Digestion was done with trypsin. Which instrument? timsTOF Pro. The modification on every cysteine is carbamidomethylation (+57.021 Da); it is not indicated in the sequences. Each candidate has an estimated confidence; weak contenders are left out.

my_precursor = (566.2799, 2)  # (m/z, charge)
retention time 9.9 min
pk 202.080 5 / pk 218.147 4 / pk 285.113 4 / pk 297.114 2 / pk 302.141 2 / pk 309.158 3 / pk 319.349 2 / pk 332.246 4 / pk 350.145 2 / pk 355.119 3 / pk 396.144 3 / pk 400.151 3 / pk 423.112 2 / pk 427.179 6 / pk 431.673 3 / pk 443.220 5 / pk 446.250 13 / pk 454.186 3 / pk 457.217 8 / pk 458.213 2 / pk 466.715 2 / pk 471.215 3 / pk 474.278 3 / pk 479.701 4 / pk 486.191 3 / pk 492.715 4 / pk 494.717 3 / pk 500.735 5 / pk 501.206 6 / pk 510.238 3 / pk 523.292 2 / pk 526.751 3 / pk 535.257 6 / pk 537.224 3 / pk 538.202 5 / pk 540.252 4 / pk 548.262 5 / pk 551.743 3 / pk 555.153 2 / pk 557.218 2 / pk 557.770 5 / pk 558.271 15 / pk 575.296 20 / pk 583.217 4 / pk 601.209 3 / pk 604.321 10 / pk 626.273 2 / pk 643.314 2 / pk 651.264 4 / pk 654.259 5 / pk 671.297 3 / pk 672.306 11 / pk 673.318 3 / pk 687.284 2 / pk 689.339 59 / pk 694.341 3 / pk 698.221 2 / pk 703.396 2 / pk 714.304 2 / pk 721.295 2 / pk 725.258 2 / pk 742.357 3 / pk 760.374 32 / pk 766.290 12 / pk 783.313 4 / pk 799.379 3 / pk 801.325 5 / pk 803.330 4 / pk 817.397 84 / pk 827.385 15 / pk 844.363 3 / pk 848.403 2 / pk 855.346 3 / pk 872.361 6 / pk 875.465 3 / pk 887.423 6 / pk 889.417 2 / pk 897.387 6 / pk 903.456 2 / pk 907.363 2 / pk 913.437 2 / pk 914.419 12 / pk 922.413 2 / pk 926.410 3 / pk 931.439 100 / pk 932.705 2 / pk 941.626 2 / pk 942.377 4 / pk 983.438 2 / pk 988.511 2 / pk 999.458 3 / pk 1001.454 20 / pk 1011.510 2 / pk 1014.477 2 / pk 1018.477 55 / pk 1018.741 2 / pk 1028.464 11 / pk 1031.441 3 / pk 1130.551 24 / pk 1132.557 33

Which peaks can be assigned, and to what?
931.439 = y9, 817.397 = y8, 689.339 = y6, 1018.477 = y10, 760.374 = y7, 1001.454 = y10-NH3, 575.296 = y5, 558.271 = y5-NH3, 446.250 = y4, 914.419 = b9, 672.306 = y6-NH3, 457.217 = y9-H2O++, 897.387 = b9-NH3, 443.220 = b5, 801.325 = b8, 202.080 = int SN, 557.770 = precursor-NH3++, 500.735 = y10-H2O++, 783.313 = b8-H2O, 218.147 = y2, 799.379 = y8-H2O, 742.357 = y7-H2O, 913.437 = y9-H2O

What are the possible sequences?
#1 LSNGANEDIAK (very strong)

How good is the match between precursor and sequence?
Using the theoretical m/z of 566.2857, one obtains an error of -10.2 ppm.